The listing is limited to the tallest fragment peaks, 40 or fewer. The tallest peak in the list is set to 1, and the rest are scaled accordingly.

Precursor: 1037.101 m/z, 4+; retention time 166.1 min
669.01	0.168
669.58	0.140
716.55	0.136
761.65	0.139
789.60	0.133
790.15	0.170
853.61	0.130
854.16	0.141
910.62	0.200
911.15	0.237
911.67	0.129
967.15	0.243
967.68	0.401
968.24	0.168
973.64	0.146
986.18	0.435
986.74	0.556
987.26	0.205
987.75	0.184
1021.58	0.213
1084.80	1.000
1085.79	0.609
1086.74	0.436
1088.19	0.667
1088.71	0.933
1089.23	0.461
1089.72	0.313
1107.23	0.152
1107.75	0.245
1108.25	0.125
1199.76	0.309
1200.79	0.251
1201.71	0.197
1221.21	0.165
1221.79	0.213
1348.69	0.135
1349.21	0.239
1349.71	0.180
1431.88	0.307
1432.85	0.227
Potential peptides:
* (tmt)-IAELEMGLLHLQQNIEIPEISLPIHPIITNVAK(tmt): secure
Elemental formula: C184[13C]8H320N44[15N]2O52S | Bonds covered: 13 of 32 | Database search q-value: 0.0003 | Source protein: Cytoplasmic dynein 1 heavy chain 1 (DYNC1H1, E1BDX8) | Protein positions: 185-217
Peak annotations: 761.65 is y_5 | 987.75 is y_7 | 1084.80 is y_8 | 1221.79 is y_9 | 1431.88 is y_11 | 986.18 is y_16^2 | 1107.23 is y_18^2 | 1221.21 is y_20^2 | 973.64 is b_7 | 1199.76 is b_9 | 669.01 is b_10^2 | 789.60 is b_12^2 | 853.61 is b_13^2 | 910.62 is b_14^2 | 967.15 is b_15^2 | 1088.19 is b_17^2 | 1021.58 is b_25^3 | 716.55 is y_11^2 or b_11-H2O^2 | 1085.79 is y_8 isotope | 1200.79 is b_9 isotope | 1432.85 is y_11 isotope

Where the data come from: The study covers Homo sapiens and Bos taurus. Recorded for this sample: material: eye lens; extract: tryptic peptides, high-pH reversed-phase fraction; fraction: 4. The peptides come from proteins digested with trypsin. Measured on Orbitrap Fusion Lumos (CID). The fragment scans are low resolution (about ±0.5 m/z).